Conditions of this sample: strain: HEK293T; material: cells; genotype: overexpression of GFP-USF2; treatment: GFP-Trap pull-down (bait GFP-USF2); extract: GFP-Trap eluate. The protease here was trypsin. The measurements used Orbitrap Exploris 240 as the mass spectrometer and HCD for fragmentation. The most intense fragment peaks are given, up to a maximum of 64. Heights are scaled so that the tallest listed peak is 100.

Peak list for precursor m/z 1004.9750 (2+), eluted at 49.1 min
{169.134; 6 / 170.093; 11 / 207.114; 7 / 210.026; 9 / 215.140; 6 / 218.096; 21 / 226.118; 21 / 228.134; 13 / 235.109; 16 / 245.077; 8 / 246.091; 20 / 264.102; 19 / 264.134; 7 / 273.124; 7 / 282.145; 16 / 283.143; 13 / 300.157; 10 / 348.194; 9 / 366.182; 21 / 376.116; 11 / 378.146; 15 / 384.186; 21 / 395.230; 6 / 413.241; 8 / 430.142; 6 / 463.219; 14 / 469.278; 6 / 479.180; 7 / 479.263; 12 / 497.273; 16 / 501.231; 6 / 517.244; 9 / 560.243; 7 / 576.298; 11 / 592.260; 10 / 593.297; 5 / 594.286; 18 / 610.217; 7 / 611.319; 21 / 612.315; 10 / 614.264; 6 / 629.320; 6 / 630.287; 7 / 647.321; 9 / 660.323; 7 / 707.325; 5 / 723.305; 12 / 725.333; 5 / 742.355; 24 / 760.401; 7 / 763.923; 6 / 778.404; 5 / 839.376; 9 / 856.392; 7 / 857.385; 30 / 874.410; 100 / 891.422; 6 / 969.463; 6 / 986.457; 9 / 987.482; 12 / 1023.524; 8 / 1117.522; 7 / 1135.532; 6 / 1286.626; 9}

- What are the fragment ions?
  [(207.114, "a2"), (235.109, "b2"), (246.091, "y2-H2O"), (264.102, "y2"), (300.157, "int ALD"), (348.194, "b3"), (376.116, "int DEM"), (378.146, "y3"), (384.186, "int PQGT"), (413.241, "int PTTL"), (463.219, "b4"), (497.273, "int PQGTI"), (592.260, "b5"), (611.319, "int PQGTIN"), (723.305, "b6"), (856.392, "y8-H2O"), (857.385, "y8-NH3"), (874.410, "y8"), (987.482, "y9"), (1117.522, "b10-H2O"), (1135.532, "b10"), (1286.626, "y12")]

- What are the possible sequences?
  YALDEMPTTLPQGTINMN, probability 99%